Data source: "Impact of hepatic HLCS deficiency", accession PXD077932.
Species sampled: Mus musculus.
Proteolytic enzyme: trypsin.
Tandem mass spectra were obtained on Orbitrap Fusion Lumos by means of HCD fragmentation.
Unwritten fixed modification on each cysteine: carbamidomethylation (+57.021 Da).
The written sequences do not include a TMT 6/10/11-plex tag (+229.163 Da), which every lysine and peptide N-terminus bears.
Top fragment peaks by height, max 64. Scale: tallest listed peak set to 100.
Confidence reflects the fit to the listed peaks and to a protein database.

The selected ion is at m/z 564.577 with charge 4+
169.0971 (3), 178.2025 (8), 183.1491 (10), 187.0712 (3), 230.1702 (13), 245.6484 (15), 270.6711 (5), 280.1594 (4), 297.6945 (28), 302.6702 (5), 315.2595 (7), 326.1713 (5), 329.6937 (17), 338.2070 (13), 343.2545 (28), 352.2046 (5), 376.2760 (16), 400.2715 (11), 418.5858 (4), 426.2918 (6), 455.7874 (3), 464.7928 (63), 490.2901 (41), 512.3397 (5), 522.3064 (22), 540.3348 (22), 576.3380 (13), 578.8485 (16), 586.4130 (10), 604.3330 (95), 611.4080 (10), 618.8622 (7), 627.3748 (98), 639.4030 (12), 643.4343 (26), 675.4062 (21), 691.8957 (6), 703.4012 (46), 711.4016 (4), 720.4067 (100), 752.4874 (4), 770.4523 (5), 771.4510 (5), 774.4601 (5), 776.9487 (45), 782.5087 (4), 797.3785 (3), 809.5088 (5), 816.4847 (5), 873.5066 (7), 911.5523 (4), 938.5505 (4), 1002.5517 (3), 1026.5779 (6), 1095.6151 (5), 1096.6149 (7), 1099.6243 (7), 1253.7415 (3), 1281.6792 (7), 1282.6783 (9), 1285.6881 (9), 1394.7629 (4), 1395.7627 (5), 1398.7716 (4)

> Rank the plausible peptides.
IM(+15.99)NVIGEPIDERGPIK (confident)

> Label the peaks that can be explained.
187.0712,internal-GE
230.1702,tag ion
315.2595,a1
326.1713,internal-PID
343.2545,b1
376.2760,y1
400.2715,y5^2+
418.5858,y9^3+
426.2918,b2-CH4SO
455.7874,y6-H2O^2+
464.7928,y6^2+
490.2901,b2
522.3064,y7^2+
540.3348,b3-CH4SO
576.3380,a3
578.8485,y8^2+
586.4130,y3
604.3330,b3
618.8622,y9-NH3^2+
627.3748,y9^2+
639.4030,b4-CH4SO
643.4343,y4
675.4062,a4
691.8957,y10^2+
703.4012,b4
711.4016,y11-H2O^2+
720.4067,y11^2+
752.4874,b5-CH4SO
776.9487,y12^2+
782.5087,y5-NH3
809.5088,b6-CH4SO
816.4847,b5
873.5066,b6
911.5523,y6-NH3
938.5505,b7-CH4SO
1002.5517,b7
1026.5779,y7-NH3
1253.7415,y9

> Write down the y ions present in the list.
y1, y3, y4, y5, y6, y7, y8, y9, y10, y11 and y12.